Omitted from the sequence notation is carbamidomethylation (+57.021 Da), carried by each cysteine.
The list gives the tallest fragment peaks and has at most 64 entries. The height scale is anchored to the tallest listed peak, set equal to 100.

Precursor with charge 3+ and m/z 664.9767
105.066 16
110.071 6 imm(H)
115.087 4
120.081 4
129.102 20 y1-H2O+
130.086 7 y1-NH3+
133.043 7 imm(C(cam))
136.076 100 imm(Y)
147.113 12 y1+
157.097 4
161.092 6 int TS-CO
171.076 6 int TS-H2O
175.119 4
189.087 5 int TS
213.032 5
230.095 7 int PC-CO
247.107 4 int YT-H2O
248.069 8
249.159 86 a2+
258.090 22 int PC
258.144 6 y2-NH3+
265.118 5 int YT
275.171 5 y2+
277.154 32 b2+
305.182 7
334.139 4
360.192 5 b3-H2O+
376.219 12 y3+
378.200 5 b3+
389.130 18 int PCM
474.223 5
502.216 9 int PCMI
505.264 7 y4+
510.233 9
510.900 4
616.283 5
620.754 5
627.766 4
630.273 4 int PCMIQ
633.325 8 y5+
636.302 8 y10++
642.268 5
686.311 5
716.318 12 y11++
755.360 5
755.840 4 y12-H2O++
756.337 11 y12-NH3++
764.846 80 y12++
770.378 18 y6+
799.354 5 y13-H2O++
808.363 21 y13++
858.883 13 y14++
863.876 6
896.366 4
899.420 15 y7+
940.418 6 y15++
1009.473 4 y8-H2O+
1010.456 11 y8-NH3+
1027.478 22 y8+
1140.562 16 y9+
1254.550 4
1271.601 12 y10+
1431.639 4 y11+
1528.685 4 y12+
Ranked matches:
* IYTSPCMIQEHQETQK | very strong
Mods: only the fixed ones
Elemental formula: C84H133N23O29S2
Calculated monoisotopic mass: 1991.9081 Da
Explained intensity: 85%
Observed mass: 1991.908 Da

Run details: The material is from Homo sapiens. Sample details: material: ejaculated spermatozoa. Cleaved with trypsin. MS/MS fragmentation: HCD.